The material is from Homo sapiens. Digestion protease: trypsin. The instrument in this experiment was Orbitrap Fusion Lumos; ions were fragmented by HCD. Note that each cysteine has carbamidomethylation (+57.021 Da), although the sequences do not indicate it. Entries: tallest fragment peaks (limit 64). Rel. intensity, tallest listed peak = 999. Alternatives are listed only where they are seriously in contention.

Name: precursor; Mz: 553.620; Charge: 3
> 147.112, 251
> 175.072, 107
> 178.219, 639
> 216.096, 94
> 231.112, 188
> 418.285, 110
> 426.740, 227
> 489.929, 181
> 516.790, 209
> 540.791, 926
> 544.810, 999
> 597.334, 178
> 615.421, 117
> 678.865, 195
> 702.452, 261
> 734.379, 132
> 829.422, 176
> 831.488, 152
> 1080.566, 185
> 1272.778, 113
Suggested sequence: SSQYIPMHGK(gg)QIR
Match confidence: 90%
Molecular formula: C71H115N23O21S | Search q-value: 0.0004 | Order not shown by the fragments: P6-M7, H8-R13
Assigned peaks:
> 147.112, 251 n/a
> 175.072, 107 b2
> 178.219, 639 n/a
> 216.096, 94 n/a
> 231.112, 188 n/a
> 418.285, 110 n/a
> 426.740, 227 y6++
> 489.929, 181 n/a
> 516.790, 209 n/a
> 540.791, 926 y8++
> 544.810, 999 n/a
> 597.334, 178 y9++
> 615.421, 117 n/a
> 678.865, 195 y10++
> 702.452, 261 n/a
> 734.379, 132 y11-NH3++
> 829.422, 176 n/a
> 831.488, 152 n/a
> 1080.566, 185 y8
> 1272.778, 113 n/a